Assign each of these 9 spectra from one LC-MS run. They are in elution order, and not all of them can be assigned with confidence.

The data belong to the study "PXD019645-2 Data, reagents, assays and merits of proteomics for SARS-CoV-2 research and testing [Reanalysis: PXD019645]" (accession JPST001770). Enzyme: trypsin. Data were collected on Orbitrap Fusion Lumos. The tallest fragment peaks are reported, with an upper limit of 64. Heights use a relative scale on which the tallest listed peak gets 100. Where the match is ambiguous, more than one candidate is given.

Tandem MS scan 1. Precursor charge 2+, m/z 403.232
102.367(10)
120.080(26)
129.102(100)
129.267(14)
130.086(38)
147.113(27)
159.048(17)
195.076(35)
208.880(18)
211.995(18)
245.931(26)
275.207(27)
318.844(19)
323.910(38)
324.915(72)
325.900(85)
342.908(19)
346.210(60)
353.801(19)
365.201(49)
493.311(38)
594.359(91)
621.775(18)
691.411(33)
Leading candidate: NPTAFKK
Conf.: 99%
Measured neutral mass: 804.449 Da
Fragment ions: 120.080: imm(F); 129.102: y1-H2O; 130.086: y1-NH3; 147.113: y1; 195.076: b2-NH3; 275.207: y2; 346.210: y6^2; 493.311: y4; 594.359: y5; 691.411: y6

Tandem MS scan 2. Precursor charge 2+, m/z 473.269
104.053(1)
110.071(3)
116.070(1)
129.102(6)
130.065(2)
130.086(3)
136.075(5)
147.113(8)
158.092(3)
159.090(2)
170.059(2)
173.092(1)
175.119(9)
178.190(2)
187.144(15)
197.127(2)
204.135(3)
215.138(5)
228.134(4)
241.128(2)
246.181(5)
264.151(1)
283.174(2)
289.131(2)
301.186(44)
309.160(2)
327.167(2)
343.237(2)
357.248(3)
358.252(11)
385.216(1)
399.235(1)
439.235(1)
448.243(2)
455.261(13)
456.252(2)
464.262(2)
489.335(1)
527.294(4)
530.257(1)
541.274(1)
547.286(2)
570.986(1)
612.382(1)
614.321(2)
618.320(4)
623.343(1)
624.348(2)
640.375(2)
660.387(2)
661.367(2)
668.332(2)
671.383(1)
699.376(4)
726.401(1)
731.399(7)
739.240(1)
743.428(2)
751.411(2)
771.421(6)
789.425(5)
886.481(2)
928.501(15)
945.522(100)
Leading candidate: RELQIMR
Conf.: 60%
Competing matches: REIQIMR [30%]
Measured neutral mass: 944.523 Da
Fragment ions for the leading candidate: 104.053: imm(M); 158.092: y1-NH3; 175.119: y1; 264.151: b4^2; 289.131: y2-NH3; 399.235: b3; 464.262: precursor-H2O^2; 527.294: b4; 612.382: a5; 623.343: b5-NH3; 640.375: b5; 660.387: y5; 743.428: a6; 771.421: b6; 789.425: y6

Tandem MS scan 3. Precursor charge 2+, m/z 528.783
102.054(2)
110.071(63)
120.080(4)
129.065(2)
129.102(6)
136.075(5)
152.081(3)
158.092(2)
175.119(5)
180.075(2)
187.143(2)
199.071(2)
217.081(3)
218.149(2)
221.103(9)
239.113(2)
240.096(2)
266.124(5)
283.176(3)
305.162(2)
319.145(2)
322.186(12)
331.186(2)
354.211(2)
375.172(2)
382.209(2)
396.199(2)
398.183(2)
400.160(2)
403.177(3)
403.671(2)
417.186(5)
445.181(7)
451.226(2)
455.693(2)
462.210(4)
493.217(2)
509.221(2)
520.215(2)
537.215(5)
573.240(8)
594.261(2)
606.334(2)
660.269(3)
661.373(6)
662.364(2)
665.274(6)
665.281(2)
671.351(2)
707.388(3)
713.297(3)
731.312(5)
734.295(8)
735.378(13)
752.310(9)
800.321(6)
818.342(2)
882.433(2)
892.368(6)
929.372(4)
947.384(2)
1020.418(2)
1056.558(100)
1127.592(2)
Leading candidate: [-17.0265]-QQRPLEFR
Conf.: 90%
Measured neutral mass: 1055.551 Da
Fragment ions: 102.054: imm(E); 120.080: imm(F); 158.092: y1-NH3; 175.119: y1; 240.096: b2; 305.162: y2-NH3; 322.186: y2; 331.186: y5^2; 396.199: b3; 451.226: y3; 606.334: b5; 661.373: y5; 735.378: b6; 882.433: b7; 1056.558: precursor

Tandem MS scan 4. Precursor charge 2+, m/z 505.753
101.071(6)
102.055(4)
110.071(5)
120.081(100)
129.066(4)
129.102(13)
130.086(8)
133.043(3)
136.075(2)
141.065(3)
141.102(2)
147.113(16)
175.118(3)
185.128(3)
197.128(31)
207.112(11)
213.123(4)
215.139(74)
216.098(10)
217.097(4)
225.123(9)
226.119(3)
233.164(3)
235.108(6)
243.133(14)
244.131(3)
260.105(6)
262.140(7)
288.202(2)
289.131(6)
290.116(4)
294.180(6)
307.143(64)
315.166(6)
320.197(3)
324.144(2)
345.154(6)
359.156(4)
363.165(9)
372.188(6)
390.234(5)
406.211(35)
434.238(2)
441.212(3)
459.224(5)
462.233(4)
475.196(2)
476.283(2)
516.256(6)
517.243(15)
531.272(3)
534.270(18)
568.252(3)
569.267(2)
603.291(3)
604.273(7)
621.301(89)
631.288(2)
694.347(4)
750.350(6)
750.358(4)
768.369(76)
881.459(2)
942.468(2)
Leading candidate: ELFSQVC[+57.0215]K
Conf.: 99%
Measured neutral mass: 1009.491 Da
Fragment ions: 101.071: imm(Q); 102.055: a1; 120.081: imm(F); 129.102: y1-H2O; 130.086: y1-NH3; 133.043: imm(C(cam)); 147.113: y1; 207.112: int. FS-CO; 215.139: a2; 216.098: int. SQ; 217.097: int. FS-H2O; 225.123: b2-H2O; 235.108: int. FS; 243.133: b2; 260.105: int. VC[+57.0215]; 289.131: y2-H2O; 290.116: y2-NH3; 307.143: y2; 315.166: int. SQV; 345.154: int. FSQ-H2O; 363.165: int. FSQ; 372.188: b3-H2O; 406.211: y3; 459.224: b4-H2O; 462.233: int. FSQV; 475.196: int. SQVC[+57.0215]; 516.256: y4-H2O; 517.243: y4-NH3; 534.270: y4; 603.291: y5-H2O; 604.273: y5-NH3; 621.301: y5; 750.358: y6-H2O; 768.369: y6; 881.459: y7

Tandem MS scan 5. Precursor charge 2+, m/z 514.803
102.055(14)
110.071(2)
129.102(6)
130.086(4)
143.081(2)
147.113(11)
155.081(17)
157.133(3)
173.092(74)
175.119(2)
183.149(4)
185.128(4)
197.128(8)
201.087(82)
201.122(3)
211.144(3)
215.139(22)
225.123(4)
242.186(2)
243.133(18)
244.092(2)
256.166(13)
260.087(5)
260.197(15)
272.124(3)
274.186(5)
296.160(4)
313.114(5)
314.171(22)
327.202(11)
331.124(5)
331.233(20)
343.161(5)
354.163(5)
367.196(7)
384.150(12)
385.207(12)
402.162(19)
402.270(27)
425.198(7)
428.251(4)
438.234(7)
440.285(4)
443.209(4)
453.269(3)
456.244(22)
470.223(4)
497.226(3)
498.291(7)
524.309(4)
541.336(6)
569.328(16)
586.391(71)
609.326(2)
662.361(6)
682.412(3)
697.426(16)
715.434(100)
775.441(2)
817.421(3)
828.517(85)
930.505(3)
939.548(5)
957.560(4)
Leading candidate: AEIEALAALK
Conf.: 99%
Measured neutral mass: 1027.591 Da
Fragment ions: 102.055: imm(E); 129.102: y1-H2O; 130.086: y1-NH3; 143.081: int. AA; 147.113: y1; 157.133: int. AL-CO; 173.092: a2; 185.128: int. AL; 201.087: b2; 215.139: int. EI-CO; 225.123: int. EI-H2O; 242.186: y2-H2O; 243.133: int. EI; 256.166: int. ALA; 260.197: y2; 296.160: b3-H2O; 314.171: b3; 327.202: int. ALAA; 331.233: y3; 385.207: int. EALA; 402.270: y4; 425.198: b4-H2O; 443.209: b4; 586.391: y6; 609.326: b6-H2O; 697.426: y7-H2O; 715.434: y7; 828.517: y8; 939.548: y9-H2O; 957.560: y9

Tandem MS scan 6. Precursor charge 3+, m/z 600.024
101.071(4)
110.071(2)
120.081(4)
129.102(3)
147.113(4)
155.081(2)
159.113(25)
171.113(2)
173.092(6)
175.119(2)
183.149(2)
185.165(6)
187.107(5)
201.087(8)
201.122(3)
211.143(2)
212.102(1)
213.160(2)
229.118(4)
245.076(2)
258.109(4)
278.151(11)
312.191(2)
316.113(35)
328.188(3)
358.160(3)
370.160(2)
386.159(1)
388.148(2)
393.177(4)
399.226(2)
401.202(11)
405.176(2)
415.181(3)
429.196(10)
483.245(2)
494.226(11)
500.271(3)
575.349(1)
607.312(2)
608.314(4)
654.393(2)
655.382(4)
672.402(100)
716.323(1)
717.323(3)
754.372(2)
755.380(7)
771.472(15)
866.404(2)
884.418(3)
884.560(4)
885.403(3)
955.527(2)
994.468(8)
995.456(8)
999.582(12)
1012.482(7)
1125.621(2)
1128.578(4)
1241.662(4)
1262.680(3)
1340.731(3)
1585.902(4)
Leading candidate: VLPILHGLGTDSHLVVK
Conf.: 90%
Measured neutral mass: 1797.050 Da
Fragment ions: 110.071: imm(H); 129.102: y1-H2O; 147.113: y1; 185.165: a2; 213.160: b2; 399.226: y7^2; 955.527: y9; 1125.621: y11; 1262.680: y12; 1340.731: b13; 1585.902: y15
Probably co-isolated: AEDLVPTLVSR, charge 2, m/z 600.33; its peaks: 175.119: y1; 201.087: b2; 316.113: b3; 429.196: b4; 575.349: y5; 672.402: y6; 771.472: y7; 884.560: y8; 999.582: y9

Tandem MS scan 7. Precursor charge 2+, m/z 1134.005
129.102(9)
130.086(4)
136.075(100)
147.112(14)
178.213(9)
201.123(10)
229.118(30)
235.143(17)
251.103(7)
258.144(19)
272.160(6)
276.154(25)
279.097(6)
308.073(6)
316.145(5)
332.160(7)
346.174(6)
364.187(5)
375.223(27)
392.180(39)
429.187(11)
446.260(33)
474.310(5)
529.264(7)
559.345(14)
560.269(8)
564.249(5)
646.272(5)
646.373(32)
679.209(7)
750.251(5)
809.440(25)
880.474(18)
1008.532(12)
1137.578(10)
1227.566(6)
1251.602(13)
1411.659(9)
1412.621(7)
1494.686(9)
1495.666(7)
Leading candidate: LDYVSM[+15.9949]MC[+57.0215]NEQAYSLAVEK
Conf.: 50%
Competing matches: LDYVSMM[+15.9949]C[+57.0215]NEQAYSLAVEK [45%]
Measured neutral mass: 2265.995 Da
Fragment ions for the leading candidate: 129.102: y1-H2O; 130.086: y1-NH3; 136.075: imm(Y); 147.112: y1; 201.123: a2; 229.118: b2; 251.103: int. YS; 258.144: y2-H2O; 272.160: int. SLA; 276.154: y2; 279.097: int. DY; 364.187: a3; 375.223: y3; 392.180: b3; 446.260: y4; 559.345: y5; 560.269: b5-H2O; 646.373: y6; 809.440: y7; 880.474: y8; 1008.532: y9; 1137.578: y10; 1251.602: y11; 1411.659: y12

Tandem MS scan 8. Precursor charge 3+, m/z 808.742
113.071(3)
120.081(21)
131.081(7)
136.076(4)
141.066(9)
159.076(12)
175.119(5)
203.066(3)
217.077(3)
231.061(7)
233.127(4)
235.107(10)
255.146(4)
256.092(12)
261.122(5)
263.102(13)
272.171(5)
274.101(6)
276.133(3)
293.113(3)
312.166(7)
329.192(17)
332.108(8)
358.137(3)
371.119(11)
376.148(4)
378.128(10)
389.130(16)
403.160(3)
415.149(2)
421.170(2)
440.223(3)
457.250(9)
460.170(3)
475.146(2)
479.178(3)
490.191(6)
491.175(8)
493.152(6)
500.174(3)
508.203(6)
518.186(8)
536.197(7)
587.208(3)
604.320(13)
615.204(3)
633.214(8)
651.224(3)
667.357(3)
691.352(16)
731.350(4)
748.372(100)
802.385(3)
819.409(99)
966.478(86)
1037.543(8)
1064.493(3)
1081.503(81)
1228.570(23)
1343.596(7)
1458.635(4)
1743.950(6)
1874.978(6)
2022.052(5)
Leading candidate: NSSNFMNTTNFQSLRPLPSIR
Conf.: 60%
Measured neutral mass: 2423.204 Da
Fragment ions: 120.081: imm(F); 175.119: y1; 261.122: a3; 403.160: b4; 1743.950: y15; 1874.978: y16; 2022.052: y17

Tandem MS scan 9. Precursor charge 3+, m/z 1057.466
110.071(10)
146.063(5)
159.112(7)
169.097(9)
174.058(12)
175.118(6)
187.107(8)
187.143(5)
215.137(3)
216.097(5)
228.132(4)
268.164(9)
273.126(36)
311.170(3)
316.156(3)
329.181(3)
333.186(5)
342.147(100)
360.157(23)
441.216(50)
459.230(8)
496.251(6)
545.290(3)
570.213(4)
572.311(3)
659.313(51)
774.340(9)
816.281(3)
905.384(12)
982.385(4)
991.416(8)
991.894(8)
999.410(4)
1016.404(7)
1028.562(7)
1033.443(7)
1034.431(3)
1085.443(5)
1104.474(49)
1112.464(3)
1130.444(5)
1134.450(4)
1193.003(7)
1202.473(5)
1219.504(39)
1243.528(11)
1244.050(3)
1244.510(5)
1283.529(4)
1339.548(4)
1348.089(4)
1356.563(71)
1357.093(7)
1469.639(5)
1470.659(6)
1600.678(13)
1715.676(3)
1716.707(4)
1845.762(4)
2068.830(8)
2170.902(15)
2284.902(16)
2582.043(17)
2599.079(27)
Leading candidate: [+42.0106]-MVSVINTVDTSHEDMIHDAQMDYYGTR
Conf.: 99%
Measured neutral mass: 3169.376 Da
Fragment ions: 110.071: imm(H); 146.063: a1; 159.112: int. VS-CO; 169.097: int. VS-H2O; 174.058: b1; 175.118: y1; 187.107: int. VS; 216.097: int. NT; 228.132: int. IN; 273.126: b2; 311.170: int. INT-H2O; 316.156: y3-NH3; 329.181: int. INT; 333.186: y3; 342.147: b3-H2O; 360.157: b3; 441.216: b4-H2O; 459.230: b4; 496.251: y4; 572.311: b5; 659.313: y5; 774.340: y6; 905.384: y7; 991.416: y16^2; 1016.404: y8-NH3; 1033.443: y8; 1085.443: y18^2; 1104.474: y9; 1134.450: y19-NH3^2; 1202.473: y10-NH3; 1219.504: y10; 1339.548: y11-NH3; 1356.563: y11; 1469.639: y12; 1600.678: y13; 2068.830: y17; 2284.902: y19; 2582.043: y22-NH3; 2599.079: y22